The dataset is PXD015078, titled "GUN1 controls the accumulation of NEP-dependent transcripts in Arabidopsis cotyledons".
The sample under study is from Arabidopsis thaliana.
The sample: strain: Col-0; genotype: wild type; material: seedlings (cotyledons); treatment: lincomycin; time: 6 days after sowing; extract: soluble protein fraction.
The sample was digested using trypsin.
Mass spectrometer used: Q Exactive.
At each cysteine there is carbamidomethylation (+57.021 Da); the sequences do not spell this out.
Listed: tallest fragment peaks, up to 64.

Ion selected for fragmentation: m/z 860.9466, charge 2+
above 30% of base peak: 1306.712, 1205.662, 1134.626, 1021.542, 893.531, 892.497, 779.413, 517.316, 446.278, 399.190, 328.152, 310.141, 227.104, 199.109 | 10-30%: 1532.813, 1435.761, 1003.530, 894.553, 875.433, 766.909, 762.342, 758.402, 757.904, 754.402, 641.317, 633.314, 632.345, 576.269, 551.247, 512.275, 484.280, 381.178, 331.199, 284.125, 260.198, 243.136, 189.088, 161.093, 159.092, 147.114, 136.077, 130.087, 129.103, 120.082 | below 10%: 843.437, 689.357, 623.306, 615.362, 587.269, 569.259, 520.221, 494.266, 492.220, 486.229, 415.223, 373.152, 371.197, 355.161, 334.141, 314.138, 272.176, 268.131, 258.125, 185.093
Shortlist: {"TSPETALEIFDAWIK": "near certain, 99%"}
Mods: none
Monoisotopic mass: 1719.8720 Da
Protein match: DNA damage-repair/toleration protein DRT102 (DRT102, Q05212)
Observed mass: 1719.879 Da
What each peak is:
120.082,Imm-F
129.103,y1-H2O
130.087,y1-NH3
147.114,y1
159.092,Imm-W
161.093,a2
185.093,int(SP)
189.088,b2
199.109,int(PE-CO)
227.104,int(PE)
243.136,int(LE)
258.125,int(AW)
260.198,y2
268.131,b3-H2O
310.141,int(PET-H2O)
314.138,int(SPE)
328.152,int(PET)
334.141,int(FDA)
373.152,int(DAW)
399.190,int(PETA)
415.223,int(ETAL)
446.278,y3
512.275,int(PETAL)
517.316,y4
520.221,int(FDAW)
569.259,b6-H2O
587.269,b6
632.345,y5
641.317,int(PETALE)
757.904,y13-H2O²⁺
758.402,y13-NH3²⁺
766.909,y13²⁺
779.413,y6
892.497,y7
1003.530,y8-H2O
1021.542,y8
1134.626,y9
1205.662,y10
1306.712,y11
1435.761,y12
1532.813,y13